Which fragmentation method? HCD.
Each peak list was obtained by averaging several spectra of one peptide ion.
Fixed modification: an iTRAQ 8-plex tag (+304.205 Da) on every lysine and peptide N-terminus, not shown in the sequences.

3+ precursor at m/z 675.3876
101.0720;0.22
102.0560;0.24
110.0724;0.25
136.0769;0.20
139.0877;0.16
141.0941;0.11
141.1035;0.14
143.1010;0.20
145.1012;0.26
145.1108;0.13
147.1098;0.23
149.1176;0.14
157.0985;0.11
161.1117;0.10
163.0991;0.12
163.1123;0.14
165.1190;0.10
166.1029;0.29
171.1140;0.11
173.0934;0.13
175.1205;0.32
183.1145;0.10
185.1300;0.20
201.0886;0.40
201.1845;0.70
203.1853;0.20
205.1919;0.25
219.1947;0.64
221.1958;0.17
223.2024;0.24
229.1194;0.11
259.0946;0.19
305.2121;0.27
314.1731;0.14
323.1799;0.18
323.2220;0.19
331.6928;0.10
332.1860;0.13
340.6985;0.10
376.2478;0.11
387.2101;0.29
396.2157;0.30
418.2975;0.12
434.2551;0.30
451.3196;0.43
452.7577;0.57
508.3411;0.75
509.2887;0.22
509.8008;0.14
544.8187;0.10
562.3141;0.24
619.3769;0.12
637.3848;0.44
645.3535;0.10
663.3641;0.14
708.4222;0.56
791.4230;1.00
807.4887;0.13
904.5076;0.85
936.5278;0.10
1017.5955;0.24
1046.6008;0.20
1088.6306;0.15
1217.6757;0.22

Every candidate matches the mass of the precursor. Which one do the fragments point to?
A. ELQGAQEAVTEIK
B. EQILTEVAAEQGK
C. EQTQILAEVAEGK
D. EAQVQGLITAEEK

Final answer: C, EQTQILAEVAEGK.

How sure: 99%
Fragment assignments:
* 791.42 = b4
* 904.51 = b5
* 508.34 = y2
* 708.42 = y4
* 637.38 = y3
* 451.32 = y1
* 434.26 = b1
* 305.21 = tag ion
* 562.31 = b2
* 102.06 = imm(E)
* 1017.60 = b6
* 101.07 = imm(Q)
* 1217.68 = b8
* 1088.63 = b7
* 314.17 = int. LAE
* 663.36 = b3
* 807.49 = y5
* 619.38 = y3-H2O
* 936.53 = y6
* 645.35 = b3-H2O